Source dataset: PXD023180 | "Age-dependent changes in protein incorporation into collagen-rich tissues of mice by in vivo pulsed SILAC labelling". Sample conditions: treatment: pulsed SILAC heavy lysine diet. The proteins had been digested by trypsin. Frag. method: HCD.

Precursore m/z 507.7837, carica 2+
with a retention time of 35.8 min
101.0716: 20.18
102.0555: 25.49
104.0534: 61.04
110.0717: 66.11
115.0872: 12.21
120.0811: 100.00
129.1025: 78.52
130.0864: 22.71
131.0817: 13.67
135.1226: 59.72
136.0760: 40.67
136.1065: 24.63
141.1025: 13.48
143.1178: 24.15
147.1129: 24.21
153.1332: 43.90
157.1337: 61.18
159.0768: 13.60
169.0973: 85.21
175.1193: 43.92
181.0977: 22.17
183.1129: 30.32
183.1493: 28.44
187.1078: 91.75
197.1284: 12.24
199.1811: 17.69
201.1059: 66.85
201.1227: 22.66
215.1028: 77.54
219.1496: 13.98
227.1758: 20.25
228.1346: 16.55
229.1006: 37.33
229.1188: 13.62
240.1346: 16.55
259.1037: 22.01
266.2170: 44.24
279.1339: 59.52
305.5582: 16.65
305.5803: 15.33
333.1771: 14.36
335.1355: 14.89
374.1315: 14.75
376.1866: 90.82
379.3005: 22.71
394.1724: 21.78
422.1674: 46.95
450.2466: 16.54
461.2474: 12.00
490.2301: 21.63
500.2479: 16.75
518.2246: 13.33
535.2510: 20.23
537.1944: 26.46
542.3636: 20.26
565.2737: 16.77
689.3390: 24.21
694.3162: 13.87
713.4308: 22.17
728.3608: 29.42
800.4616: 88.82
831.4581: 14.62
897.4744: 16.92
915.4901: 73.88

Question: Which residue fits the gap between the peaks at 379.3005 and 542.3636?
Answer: Subtraction gives 163.0631, which matches the residue mass of tyrosine (Y) (163.0633).

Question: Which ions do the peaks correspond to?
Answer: 135.1226 y1-H2O, 136.0760 Imm-Y, 136.1065 y1-NH3, 153.1332 y1, 187.1078 a2, 215.1028 b2, 259.1037 internal-SGN, 266.2170 y2, 335.1355 internal-GNY, 374.1315 internal-DSGN, 379.3005 y3, 422.1674 internal-SGNY, 542.3636 y4, 713.4308 y6, 800.4616 y7, 897.4744 y8-H2O, 915.4901 y8

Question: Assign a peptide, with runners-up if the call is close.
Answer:
- VDSGNYILK(+6.02) (99%)

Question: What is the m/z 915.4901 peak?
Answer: m/z 915.4901 is due to y8, that is, the last 8 residues (DSGNYILK), charge 1+.

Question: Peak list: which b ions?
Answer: b2.